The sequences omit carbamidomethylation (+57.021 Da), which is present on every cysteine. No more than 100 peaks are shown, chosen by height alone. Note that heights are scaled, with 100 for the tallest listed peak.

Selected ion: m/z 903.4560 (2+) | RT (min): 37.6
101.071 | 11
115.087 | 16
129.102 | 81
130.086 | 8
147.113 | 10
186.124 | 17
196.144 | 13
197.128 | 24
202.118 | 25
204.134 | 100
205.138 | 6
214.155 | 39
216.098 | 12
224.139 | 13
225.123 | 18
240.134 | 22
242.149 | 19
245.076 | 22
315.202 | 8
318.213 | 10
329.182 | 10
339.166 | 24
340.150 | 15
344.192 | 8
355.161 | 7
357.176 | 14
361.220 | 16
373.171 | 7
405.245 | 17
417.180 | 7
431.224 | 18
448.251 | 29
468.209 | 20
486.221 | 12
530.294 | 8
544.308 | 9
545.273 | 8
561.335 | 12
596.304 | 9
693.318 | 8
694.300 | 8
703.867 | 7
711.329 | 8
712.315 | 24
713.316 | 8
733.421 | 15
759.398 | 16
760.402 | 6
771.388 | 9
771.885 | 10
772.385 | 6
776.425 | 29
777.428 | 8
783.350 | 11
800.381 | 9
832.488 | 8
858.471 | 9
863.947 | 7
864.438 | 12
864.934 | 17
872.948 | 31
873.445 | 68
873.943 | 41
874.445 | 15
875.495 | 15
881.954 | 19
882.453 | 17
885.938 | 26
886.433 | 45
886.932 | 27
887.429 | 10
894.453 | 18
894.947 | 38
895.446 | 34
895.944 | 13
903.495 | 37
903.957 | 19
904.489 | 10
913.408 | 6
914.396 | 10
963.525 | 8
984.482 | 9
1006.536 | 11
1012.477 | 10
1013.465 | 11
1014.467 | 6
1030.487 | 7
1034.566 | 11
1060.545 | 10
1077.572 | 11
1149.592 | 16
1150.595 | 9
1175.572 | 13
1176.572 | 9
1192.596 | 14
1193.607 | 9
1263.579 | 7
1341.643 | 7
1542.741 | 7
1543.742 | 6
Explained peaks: 101.071 a1 | 129.102 y1-H2O | 130.086 y1-NH3 | 147.113 y1 | 186.124 y2-H2O | 204.134 y2 | 205.138 y2 iso1 | 214.155 a2 | 216.098 int(SQ) | 224.139 b2-H2O | 225.123 b2-NH3 | 242.149 b2 | 245.076 int(DE) | 329.182 a3 | 339.166 b3-H2O | 340.150 b3-NH3 | 344.192 y3-NH3 | 355.161 int(DEK-H2O) | 357.176 b3 | 361.220 y3 | 373.171 int(DEK) | 417.180 int(DAMV) | 431.224 y4-NH3 | 448.251 y4 | 468.209 b4-H2O | 486.221 b4 | 544.308 y5-NH3 | 561.335 y5 | 596.304 b5-H2O | 711.329 b6-H2O | 712.315 b6-NH3 | 713.316 b6-NH3 iso1 | 759.398 y7-NH3 | 760.402 y7-NH3 iso1 | 772.385 a7 | 776.425 y7 | 777.428 y7 iso1 | 783.350 b7-NH3 | 800.381 b7 | 858.471 y8-NH3 | 875.495 y8 | 894.453 precursor-H2O(2+) | 894.947 precursor-NH3(2+) | 895.446 precursor-NH3(2+) iso1 | 895.944 precursor-NH3(2+) iso2 | 913.408 b8-H2O | 914.396 b8-NH3 | 1006.536 y9 | 1012.477 b9-H2O | 1013.465 b9-NH3 | 1014.467 b9-NH3 iso1 | 1030.487 b9 | 1060.545 y10-NH3 | 1077.572 y10 | 1175.572 y11-NH3 | 1176.572 y11-NH3 iso1 | 1192.596 y11 | 1193.607 y11 iso1 | 1341.643 b12-NH3
First choice: QLDEKDAMVSQLSR[Deamidated]GK (prob. 90%)
Error: -0.8 ppm
Share of listed intensity explained: 58%
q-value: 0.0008
Species: Mus musculus
Observed mass: 1804.897 Da
Order not fixed by the main ion series: Q1-L2, S10-Q11

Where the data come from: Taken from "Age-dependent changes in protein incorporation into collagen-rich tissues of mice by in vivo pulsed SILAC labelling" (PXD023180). The sample was prepared from Mus musculus. Sample details: treatment: pulsed SILAC heavy lysine diet. Peptides were generated by digestion with trypsin. MS/MS fragmentation: HCD.